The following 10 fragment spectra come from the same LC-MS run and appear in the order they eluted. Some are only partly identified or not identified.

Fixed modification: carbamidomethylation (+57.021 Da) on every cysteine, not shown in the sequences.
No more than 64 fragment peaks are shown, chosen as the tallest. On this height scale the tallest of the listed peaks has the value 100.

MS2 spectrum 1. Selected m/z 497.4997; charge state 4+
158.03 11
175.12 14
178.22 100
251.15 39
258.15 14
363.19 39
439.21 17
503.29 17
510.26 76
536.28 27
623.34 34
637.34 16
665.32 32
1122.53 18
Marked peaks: 363.19 is y3 +SEK | 510.26 is y4 +F | 623.34 is y5 +L | 251.15 is b2 +LH | 536.28 is b5 +GLD | 665.32 is b6 +E | 258.15 is y2-H2O
Suggested sequence: LHGLDEEAEQK(gg)LFSEK (90%)
Mods: a diglycine remnant of ubiquitin on K11
Protein match: DNA replication licensing factor MCM4 (MCM4, P33991)
Position in protein: 429-444

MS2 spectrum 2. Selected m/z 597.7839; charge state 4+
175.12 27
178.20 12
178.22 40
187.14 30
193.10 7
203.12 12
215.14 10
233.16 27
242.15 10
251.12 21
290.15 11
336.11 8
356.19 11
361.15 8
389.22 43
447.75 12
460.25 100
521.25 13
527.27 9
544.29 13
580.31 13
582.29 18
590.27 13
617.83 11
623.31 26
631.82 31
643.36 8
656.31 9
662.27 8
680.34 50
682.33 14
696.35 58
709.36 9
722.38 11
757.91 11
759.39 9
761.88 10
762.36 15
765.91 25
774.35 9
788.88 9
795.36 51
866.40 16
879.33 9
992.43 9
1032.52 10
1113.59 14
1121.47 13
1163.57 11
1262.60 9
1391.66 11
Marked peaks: 175.12 is y1 +R | 290.15 is y2 +D | 389.22 is y3 +V | 460.25 is y4 +A | 623.31 is y5 +Y | 680.34 is y6 +G | 795.36 is y7 +D | 866.40 is y8 +A | 521.25 is b3 +FMK(gg) | 1032.52 is b9 | 1163.57 is b10 +M | 582.29 is b10(2+) | 631.82 is b11(2+) +V | 696.35 is b12(2+) +E | 590.27 is b4-H2O | 788.88 is b14-NH3(2+) | 251.12 is a2 | 527.27 is PGAAMV internal
Suggested sequence: FMK(gg)SKPGAAMVEMADGYAVDR (90%); or FMKSK(gg)PGAAMVEMADGYAVDR (5%)
Too few site-determining ions to place the modification firmly.
Mods: a diglycine remnant of ubiquitin on K3
Protein match: Heterogeneous nuclear ribonucleoprotein L (HNRNPL, P14866)
Position in protein: 414-434

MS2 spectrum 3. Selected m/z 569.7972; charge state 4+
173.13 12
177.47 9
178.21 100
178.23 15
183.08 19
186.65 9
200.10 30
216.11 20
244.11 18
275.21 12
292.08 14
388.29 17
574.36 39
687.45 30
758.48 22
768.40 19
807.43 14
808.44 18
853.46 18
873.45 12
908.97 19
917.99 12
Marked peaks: 275.21 is y2 +KK | 388.29 is y3 +L | 574.36 is y5 +AD | 687.45 is y6 +L | 758.48 is y7 +A | 768.40 is y12(2+) | 853.46 is y14(2+) +GL | 200.10 is b2 +AQ | 908.97 is y15-NH3(2+) | 183.08 is b2-NH3 | 216.11 is GW-CO internal | 244.11 is GW internal
Suggested sequence: AQGWQGLK(gg)EYDQALADLKK (90%)
Mods: a diglycine remnant of ubiquitin on K8
Protein match: Peptidyl-prolyl cis-trans isomerase D (PPID, Q08752)
Position in protein: 314-332

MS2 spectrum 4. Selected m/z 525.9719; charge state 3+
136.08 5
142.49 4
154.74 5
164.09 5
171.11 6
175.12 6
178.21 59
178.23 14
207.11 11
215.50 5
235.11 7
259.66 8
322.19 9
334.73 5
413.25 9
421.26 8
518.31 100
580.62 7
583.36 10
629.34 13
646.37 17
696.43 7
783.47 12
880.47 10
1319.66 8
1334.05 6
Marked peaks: 175.12 is y1 +R | 322.19 is y2 +F | 421.26 is y3 +V | 518.31 is y4 +P | 259.66 is y4(2+) | 646.37 is y5 +Q | 880.47 is y7 +SF | 171.11 is b2 +LG | 413.25 is b3 +K(gg) | 583.36 is b5 +LG | 696.43 is b6 +I | 783.47 is b7 +S | 629.34 is y5-NH3 | 207.11 is SF-CO internal | 235.11 is SF internal
Suggested sequence: LGK(gg)LGISFQPVFR (99%)
Mods: a diglycine remnant of ubiquitin on K3
Protein match: Kinetochore-associated protein 1 (KNTC1, P50748)
Position in protein: 1411-1423

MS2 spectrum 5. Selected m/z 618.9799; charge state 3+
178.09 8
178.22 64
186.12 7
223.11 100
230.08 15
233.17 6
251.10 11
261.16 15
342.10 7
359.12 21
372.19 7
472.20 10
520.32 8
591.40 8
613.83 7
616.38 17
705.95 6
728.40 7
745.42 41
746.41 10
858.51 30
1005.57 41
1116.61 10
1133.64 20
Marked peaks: 261.16 is y2 +NK | 616.38 is y4 +K(gg)I | 745.42 is y5 +E | 858.51 is y6 +L | 1005.57 is y7 +F | 1133.64 is y8 +Q | 251.10 is b2 +SY | 728.40 is y5-NH3 | 1116.61 is y8-NH3 | 223.11 is a2 | 230.08 is ND internal | 359.12 is NDE internal | 372.19 is EK(gg) internal | 472.20 is NDEL internal
Suggested sequence: SYNDELQFLEK(gg)INK (99%)
Mods: a diglycine remnant of ubiquitin on K11
Protein match: RNA-splicing ligase RtcB homolog (RTCB, Q9Y3I0)
Position in protein: 4-17

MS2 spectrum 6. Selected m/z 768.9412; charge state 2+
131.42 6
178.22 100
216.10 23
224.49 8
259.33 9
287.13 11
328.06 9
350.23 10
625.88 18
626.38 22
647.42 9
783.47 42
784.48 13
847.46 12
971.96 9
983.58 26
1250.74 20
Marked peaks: 783.47 is y8 | 983.58 is y10 +SL | 1250.74 is y13 +PGI | 625.88 is y13(2+) | 216.10 is b2 +SQ | 287.13 is b3 +A | 626.38 is y13(2+) M+1
Suggested sequence: SQAPGISLPGVLVGNK (90%)
Mods: none
Protein match: Intraflagellar transport protein 27 homolog (IFT27, Q9BW83)
Position in protein: 109-124

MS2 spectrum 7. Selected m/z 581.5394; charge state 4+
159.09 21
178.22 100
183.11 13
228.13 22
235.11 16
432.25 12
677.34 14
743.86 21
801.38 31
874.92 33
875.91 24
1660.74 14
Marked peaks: 432.25 is y4 | 677.34 is y6 +NM | 743.86 is y12(2+) | 801.38 is y13(2+) +D | 874.92 is y14(2+) +F | 228.13 is b2 +LN | 235.11 is YA internal
Suggested sequence: LNYAIFDEGHMLK(gg)NMGSIR (90%)
Mods: a diglycine remnant of ubiquitin on K13
Protein match: SWI/SNF-related matrix-associated actin-dependent regulator of chromatin subfamily A containing DEAD/H box 1 (SMARCAD1, Q9H4L7)
Position in protein: 622-640

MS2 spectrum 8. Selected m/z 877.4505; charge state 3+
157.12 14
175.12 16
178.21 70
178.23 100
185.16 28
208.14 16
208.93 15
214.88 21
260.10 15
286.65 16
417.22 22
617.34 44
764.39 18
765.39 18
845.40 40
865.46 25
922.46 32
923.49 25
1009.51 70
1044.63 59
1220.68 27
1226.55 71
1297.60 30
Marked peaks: 175.12 is y1 +R | 417.22 is y3 +QN | 617.34 is y5 +TV | 764.39 is y6 +F | 865.46 is y7 +T | 922.46 is y8 +G | 1009.51 is y9 +S | 1226.55 is y11 +GC | 1297.60 is y12 +A | 1220.68 is b9 | 185.16 is a2
Suggested sequence: VILK(gg)NFLYDIAGCSGTFTVQNR (90%)
Mods: a diglycine remnant of ubiquitin on K4
Protein match: GMP synthase [glutamine-hydrolyzing] (GMPS, P49915)
Position in protein: 201-222

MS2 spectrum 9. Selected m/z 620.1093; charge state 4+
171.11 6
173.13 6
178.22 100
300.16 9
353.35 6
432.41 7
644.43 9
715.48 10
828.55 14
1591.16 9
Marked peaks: 644.43 is y6 | 715.48 is y7 +A | 828.55 is y8 +L | 171.11 is b2 +LG | 300.16 is b3 +E
Suggested sequence: LGELLGHPSFQVK(gg)ELALSALLK (60%)

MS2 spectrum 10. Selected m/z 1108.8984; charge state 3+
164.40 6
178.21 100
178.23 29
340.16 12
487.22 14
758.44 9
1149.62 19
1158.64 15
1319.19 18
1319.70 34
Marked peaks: 758.44 is y7 | 1158.64 is y10 +SAK(gg) | 1149.62 is y21(2+) | 1319.19 is y24(2+) +PNQ | 487.22 is b4 | 340.16 is PNQ internal | 1319.70 is y24(2+) M+1
Suggested sequence: (pyro)-QFIDSNPNQPLVILEMESGASAK(gg)ALNEALK (60%)

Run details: Derived from Homo sapiens. Sample conditions: strain: HEK293T; material: cells; genotype: mysterin RZ finger mutant (H4509A) overexpression; extract: K-ε-GG ubiquitin remnant peptide enrichment. Proteins were subjected to digestion with trypsin. Fragmentation was carried out by HCD, with Orbitrap Fusion Lumos as the instrument.